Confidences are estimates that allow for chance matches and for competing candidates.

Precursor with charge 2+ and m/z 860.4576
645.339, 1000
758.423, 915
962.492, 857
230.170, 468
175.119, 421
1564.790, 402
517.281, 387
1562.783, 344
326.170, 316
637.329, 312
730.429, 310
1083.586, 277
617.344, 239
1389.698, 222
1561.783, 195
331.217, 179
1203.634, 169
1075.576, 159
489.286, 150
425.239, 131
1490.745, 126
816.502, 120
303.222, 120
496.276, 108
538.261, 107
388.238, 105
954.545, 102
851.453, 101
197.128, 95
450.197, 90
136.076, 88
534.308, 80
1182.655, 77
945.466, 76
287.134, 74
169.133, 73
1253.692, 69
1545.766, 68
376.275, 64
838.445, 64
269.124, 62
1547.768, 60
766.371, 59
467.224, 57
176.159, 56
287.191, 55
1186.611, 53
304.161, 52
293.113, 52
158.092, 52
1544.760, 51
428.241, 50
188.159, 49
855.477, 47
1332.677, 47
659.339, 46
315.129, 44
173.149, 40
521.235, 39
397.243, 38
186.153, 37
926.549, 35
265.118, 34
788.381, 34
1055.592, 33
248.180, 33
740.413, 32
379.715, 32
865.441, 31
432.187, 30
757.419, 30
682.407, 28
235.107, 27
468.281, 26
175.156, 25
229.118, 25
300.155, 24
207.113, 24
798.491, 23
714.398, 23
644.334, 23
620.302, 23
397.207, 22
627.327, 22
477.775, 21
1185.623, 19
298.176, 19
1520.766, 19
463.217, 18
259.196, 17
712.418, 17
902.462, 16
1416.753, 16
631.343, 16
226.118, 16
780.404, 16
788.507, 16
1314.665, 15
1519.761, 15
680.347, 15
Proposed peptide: [TMT6plex]-TGEQIPVEVAYER
Probability: 0.99
Runners-up: n/a
Calculated monoisotopic mass: 1718.9042 Da | Precursor error: -2.1 ppm | Bonds covered: 12 of 12 | Observed mass: 1718.901 Da | Order not shown by the fragments: none
Peak identities: b4+ at 645.339, b5+ at 758.423, y8+ at 962.492, tag ion at 230.170, y1+ at 175.119, b3+ at 517.281, internal PVE at 326.170, y5+ at 637.329, a5+ at 730.429, b8+ at 1083.586, a4+ at 617.344, y12+ at 1389.698, b1+ at 331.217, y10+ at 1203.634, y9+ at 1075.576, a3+ at 489.286, internal PVEV at 425.239, a1+ at 303.222, internal PVEVA at 496.276, y4+ at 538.261, b2+ at 388.238, b7+ at 954.545, parent-H2O++ at 851.453, internal PV at 197.128, y3-NH3+ at 450.197, immonium Y at 136.076, b9+ at 1182.655, y8-NH3+ at 945.466, y2-NH3+ at 287.134, internal PV-CO at 169.133, b10+ at 1253.692, b6-NH3+ at 838.445, y6+ at 766.371, y3+ at 467.224, y10-NH3+ at 1186.611, y2+ at 304.161, internal YE at 293.113, y1-NH3+ at 158.092, b6+ at 855.477, y11+ at 1332.677, internal PVEVAY at 659.339, internal GEQ at 315.129, y4-NH3+ at 521.235, a7+ at 926.549, internal YE-CO at 265.118, a8+ at 1055.592, b5-H2O+ at 740.413, y7+ at 865.441, internal AY at 235.107, internal VE at 229.118, internal EVA at 300.155, internal AY-CO at 207.113, y5-NH3+ at 620.302, b4-H2O+ at 627.327, y10-H2O+ at 1185.623, internal EVAY at 463.217, b11+ at 1416.753, y11-H2O+ at 1314.665

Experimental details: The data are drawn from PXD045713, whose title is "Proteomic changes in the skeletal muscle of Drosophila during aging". The sample was sourced from Drosophila melanogaster. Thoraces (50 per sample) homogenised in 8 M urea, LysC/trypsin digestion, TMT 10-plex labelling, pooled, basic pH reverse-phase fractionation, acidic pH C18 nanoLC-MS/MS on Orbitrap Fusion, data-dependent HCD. The sample: run type: fraction series; strain: w1118; material: thorax (skeletal muscle), male; mixed conditions: age 1 week and 8 weeks; fraction: 1. Proteins were proteolysed with trypsin. Mass spectrometer Orbitrap Fusion, fragmentation HCD.